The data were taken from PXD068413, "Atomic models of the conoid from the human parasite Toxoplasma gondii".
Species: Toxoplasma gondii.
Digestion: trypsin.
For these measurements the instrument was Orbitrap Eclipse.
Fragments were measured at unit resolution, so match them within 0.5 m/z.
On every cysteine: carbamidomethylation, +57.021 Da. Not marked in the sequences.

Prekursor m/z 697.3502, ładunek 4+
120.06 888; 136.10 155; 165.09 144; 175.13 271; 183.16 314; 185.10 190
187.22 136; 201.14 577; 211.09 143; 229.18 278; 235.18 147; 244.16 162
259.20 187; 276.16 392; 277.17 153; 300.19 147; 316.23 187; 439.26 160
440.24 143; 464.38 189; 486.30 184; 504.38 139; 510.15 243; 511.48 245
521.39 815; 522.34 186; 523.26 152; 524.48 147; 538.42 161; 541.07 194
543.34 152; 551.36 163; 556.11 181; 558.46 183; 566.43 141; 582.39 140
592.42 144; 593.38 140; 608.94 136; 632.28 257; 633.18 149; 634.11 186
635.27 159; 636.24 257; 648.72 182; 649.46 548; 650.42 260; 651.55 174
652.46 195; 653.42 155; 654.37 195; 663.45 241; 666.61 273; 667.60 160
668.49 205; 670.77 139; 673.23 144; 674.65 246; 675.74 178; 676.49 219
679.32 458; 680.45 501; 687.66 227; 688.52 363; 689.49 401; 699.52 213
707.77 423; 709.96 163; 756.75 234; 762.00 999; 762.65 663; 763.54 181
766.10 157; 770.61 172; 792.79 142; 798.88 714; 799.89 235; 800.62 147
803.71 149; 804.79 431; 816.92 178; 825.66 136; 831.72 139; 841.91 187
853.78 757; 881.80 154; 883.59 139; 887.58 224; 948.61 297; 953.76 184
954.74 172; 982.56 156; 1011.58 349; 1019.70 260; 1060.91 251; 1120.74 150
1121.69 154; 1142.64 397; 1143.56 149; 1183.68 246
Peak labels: 120.06 is imm F; 136.10 is imm Y; 175.13 is y1+; 201.14 is a2+; 229.18 is b2+; 464.38 is y4+; 486.30 is b4-H2O+; 504.38 is b4+; 521.39 is y5+; 522.34 is y5+ iso1; 649.46 is y6+; 650.42 is y6+ iso1; 707.77 is y20+++; 709.96 is y14++; 762.00 is y21+++; 762.65 is y7+; 763.54 is y7+ iso1; 804.79 is y22+++; 853.78 is y23+++; 948.61 is y9+ or b17++; 953.76 is y18++; 982.56 is b8+; 1019.70 is y10+; 1060.91 is y20++ or b19-H2O++; 1120.74 is y11+
What it could be:
- EVFQYVDTDRDGKLTAGELQGFAAR	high, 99%
PTMs: none; Molecular formula: C122H188N34O41; Error: +1.6 ppm; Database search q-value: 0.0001; Protein: Calmodulin (CAM1, A0A125YXA6); Organism: Toxoplasma gondii; Measured neutral mass: 2785.372 Da